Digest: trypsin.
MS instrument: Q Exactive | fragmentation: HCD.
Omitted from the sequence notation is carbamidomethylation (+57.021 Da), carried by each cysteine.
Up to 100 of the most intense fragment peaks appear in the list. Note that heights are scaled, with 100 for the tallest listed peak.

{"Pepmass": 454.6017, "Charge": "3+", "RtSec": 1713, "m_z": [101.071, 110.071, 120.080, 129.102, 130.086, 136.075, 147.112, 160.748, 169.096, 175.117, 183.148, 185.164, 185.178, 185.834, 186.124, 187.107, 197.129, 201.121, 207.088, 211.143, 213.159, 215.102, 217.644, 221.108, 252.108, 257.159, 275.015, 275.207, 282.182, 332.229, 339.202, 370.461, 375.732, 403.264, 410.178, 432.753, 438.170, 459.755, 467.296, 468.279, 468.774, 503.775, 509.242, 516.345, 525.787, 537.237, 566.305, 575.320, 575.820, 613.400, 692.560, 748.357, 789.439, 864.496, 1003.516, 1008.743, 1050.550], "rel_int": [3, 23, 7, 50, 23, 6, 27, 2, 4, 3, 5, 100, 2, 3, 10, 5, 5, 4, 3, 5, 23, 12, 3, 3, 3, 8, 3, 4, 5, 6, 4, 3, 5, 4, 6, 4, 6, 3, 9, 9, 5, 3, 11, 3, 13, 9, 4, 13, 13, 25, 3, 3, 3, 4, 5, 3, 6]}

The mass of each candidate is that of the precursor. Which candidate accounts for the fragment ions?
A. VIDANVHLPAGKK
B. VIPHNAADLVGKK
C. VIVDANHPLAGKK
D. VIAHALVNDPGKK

C, peptide VIVDANHPLAGKK.

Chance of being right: 0.99
Assignments:
110.071 → immonium H
129.102 → y1-H2O
130.086 → y1-NH3
147.112 → y1
183.148 → internal PL-CO
185.164 → a2
186.124 → internal GK
187.107 → internal VD-CO
211.143 → internal PL
213.159 → b2
215.102 → internal VD
252.108 → internal NH
257.159 → internal AGK
275.207 → y2
282.182 → internal PLA
332.229 → y3
339.202 → internal PLAG
375.732 → y7 2+
403.264 → y4
432.753 → y8 2+
438.170 → internal DANH
459.755 → y9-NH3 2+
467.296 → internal PLAGK
468.279 → y9 2+
516.345 → y5
525.787 → y10 2+
575.320 → y11 2+
575.820 → y11 2+ isotope
613.400 → y6
864.496 → y8
1050.550 → y10